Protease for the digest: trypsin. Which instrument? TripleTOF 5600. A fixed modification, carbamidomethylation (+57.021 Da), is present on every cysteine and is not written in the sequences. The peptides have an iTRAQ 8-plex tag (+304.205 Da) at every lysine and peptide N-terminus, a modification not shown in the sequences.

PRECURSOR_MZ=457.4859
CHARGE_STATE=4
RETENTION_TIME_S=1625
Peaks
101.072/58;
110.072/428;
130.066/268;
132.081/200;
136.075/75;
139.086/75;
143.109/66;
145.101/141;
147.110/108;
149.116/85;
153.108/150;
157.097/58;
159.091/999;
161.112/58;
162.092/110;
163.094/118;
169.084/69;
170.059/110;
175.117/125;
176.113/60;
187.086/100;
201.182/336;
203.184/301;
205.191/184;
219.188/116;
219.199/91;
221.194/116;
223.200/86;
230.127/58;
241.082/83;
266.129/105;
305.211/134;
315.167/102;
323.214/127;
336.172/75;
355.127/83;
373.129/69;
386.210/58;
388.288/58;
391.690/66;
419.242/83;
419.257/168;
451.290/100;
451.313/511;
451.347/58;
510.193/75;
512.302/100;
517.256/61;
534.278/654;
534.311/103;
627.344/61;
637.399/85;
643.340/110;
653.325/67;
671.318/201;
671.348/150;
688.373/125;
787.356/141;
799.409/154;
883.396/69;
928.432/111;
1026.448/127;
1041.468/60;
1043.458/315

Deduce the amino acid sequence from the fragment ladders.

The precursor at m/z 457.4859, charge 4+, has a neutral mass of 1825.914 Da.

b series read N-terminus first; origin at a proton (1.007):
b1 419.257: +418.250 = N with the terminal +304.21
b2 534.278: +115.021 = D
b3 671.348: +137.070 = H
b4 799.409: +128.061 = Q
b5 928.432: +129.023 = E
b6 1043.458: +115.026 = D
The whole peptide (MH+ - H2O) lies 765.45 above the last b ion, matching a gap (residues unknown)

Reading, N- to C-terminus: NDHQED<gap 765.45> (unresolved stretches are given as masses).

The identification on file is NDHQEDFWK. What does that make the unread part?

Gap 765.45 -> FWK[iTRAQ8plex] (765.448)
The peptide's calculated mass is 1825.921 Da.

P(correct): 99%
Annotation:
ion	m/z
imm(H)	110.072
imm(W)	159.091
cleaved tag	305.211
b3^2	336.172
b4-17^2	391.690
b1	419.257
y1	451.313
int(DHQE)	510.193
b2-17	517.256
b2	534.278
y2	637.399
a3	643.340
b3-18	653.325
b3	671.348
b4	799.409
b5	928.432
b6-17	1026.448
b6	1043.458